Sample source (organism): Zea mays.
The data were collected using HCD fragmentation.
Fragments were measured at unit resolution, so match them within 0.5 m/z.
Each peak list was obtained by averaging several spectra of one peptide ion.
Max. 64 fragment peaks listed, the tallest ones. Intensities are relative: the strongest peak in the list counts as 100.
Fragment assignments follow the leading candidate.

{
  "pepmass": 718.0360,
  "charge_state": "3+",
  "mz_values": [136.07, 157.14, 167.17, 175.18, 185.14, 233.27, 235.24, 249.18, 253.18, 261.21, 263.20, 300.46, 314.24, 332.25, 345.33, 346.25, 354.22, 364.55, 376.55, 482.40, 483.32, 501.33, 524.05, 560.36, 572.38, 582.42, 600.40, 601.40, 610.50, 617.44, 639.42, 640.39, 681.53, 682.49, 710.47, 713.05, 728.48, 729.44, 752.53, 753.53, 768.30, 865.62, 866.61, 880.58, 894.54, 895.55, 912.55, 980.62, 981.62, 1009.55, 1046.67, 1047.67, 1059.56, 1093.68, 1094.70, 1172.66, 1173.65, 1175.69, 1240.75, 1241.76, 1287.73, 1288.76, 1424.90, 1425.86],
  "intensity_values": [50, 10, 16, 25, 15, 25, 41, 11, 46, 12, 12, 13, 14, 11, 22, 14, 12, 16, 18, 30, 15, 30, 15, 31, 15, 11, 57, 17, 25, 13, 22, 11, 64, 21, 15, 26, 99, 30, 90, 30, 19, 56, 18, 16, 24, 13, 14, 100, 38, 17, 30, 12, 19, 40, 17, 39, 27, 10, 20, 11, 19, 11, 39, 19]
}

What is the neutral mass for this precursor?
The calculation (m/z − 1.00728) × 3 returns 2151.086 Da.

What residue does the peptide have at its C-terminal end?
Arginine, i.e. R.

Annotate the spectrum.
175.18 [y1+ +R]; 345.33 [y3+ +GI]; 482.40 [y4+ +H]; 610.50 [y5+ +Q]; 681.53 [y6+ +A]; 752.53 [y7+ +A]; 865.62 [y8+ +L]; 980.62 [y9+ +D]; 1093.68 [y10+ +I]; 1240.75 [y11+ +F]; 1424.90 [y13+ +PS]; 713.05 [y13++]; 253.18 [b2+ +HD]; 354.22 [b3+ +T]; 501.33 [b4+ +F]; 600.40 [b5+ +V]; 728.48 [b6+ +Q]; 912.55 [b8+ +PS]; 1059.56 [b9+ +F]; 1172.66 [b10+ +I]; 1287.73 [b11+ +D]; 157.14 [y1-H2O+]; 235.24 [b2-H2O+]; 582.42 [b5-H2O+]; 710.47 [b6-H2O+]; 894.54 [b8-H2O+]; 572.38 [a5+]; 601.40 [b5+ 13C]; 682.49 [y6+ 13C]; 729.44 [b6+ 13C]; 753.53 [y7+ 13C]; 866.61 [y8+ 13C]; 981.62 [y9+ 13C]; 1094.70 [y10+ 13C]; 1173.65 [b10+ 13C]; 1241.76 [y11+ 13C]; 1288.76 [b11+ 13C]; 1425.86 [y13+ 13C]

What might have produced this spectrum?
HDTFVQPSFIDLAAQHGIR [very high]